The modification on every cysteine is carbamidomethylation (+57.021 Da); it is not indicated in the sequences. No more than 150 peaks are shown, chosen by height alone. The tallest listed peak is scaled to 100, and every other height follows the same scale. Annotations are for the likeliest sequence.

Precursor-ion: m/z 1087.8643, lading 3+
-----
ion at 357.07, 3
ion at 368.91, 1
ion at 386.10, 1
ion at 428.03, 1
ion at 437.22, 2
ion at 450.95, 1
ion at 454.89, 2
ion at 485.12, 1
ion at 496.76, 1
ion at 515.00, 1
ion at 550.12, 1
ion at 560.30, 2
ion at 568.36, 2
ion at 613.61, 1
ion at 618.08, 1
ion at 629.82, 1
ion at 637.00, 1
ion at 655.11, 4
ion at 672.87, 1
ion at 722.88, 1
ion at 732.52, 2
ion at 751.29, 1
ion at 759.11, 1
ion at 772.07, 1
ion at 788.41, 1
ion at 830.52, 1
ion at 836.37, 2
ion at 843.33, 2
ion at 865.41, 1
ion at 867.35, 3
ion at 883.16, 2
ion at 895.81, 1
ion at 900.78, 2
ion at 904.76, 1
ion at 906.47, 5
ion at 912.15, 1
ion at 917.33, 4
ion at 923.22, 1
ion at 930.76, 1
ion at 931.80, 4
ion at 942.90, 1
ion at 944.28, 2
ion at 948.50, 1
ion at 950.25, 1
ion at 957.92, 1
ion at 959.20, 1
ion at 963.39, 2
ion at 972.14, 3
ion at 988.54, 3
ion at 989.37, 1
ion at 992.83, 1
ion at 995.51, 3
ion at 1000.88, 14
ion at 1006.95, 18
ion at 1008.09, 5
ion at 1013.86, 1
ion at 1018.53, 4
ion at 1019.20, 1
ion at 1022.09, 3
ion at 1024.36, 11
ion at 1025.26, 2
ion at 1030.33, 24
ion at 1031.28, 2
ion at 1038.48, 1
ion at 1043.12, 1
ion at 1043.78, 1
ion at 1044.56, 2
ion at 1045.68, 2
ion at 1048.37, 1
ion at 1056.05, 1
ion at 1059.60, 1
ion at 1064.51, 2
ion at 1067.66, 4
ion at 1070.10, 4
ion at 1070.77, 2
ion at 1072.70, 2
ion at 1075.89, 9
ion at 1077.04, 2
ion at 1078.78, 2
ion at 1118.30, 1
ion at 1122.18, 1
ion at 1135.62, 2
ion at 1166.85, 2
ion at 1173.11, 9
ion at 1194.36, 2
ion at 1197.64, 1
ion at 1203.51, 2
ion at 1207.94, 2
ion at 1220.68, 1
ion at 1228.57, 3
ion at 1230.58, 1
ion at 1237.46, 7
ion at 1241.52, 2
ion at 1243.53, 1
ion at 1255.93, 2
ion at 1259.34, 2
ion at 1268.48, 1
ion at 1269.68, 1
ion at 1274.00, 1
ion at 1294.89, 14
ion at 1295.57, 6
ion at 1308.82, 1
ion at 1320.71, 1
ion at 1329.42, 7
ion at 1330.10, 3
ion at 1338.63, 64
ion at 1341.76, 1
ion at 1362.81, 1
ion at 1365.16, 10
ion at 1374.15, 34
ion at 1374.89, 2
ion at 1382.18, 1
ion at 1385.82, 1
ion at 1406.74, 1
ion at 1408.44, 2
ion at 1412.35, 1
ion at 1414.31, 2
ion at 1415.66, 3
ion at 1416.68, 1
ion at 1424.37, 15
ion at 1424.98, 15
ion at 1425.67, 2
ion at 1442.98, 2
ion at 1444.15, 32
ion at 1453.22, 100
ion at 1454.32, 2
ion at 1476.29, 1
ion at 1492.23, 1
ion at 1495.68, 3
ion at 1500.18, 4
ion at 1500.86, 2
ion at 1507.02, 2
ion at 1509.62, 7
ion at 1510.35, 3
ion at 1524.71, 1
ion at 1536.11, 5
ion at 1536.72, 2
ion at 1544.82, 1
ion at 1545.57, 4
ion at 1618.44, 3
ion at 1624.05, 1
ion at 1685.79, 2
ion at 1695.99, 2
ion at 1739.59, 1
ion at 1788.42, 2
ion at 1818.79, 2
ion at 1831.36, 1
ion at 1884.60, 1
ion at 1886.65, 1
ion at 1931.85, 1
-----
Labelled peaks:
867.35 → y14++
931.80 → y15++ +E
988.54 → y16++ +L
1173.11 → y20++
1237.46 → y21++ +E
1294.89 → y22++ +D
1338.63 → y23++ +S
1374.15 → y24++ +A
1424.37 → y25++ +T
1453.22 → y26++ +G
1509.62 → y27++ +I
1006.95 → y27+++
1545.57 → y28++ +A
357.07 → b4
917.33 → b10
1241.52 → y10-NH3
1228.57 → y21-H2O++
1365.16 → y24-H2O++
1415.66 → y25-H2O++
1444.15 → y26-H2O++
1000.88 → y27-H2O+++
ID: TAAIGTASDENAALLENDFVYQTDAYKQNK
Assignment confidence: near certain, 99%
Modified residues: none; Chemical formula: C141H217N37O52; Precursor error: +7.3 ppm; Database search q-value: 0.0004; From protein: Iron complex transport system substrate-binding protein (C8U37_101140, A0A2T5IR66); Location: 262-291; Species: Trichococcus patagoniensis; Observed mass: 3260.571 Da

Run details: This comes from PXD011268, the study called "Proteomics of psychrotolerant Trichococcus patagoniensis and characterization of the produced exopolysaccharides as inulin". Derived from Trichococcus patagoniensis. Sample conditions: strain: DSM 18806T; material: cells; treatment: growth at 30 °C; extract: French press lysate, in-gel tryptic digest; fraction: gel slice c. The peptides come from proteins digested with trypsin. Data were collected with CID fragmentation on LTQ Orbitrap. Low-resolution MS/MS; allow 0.5 m/z on fragment masses.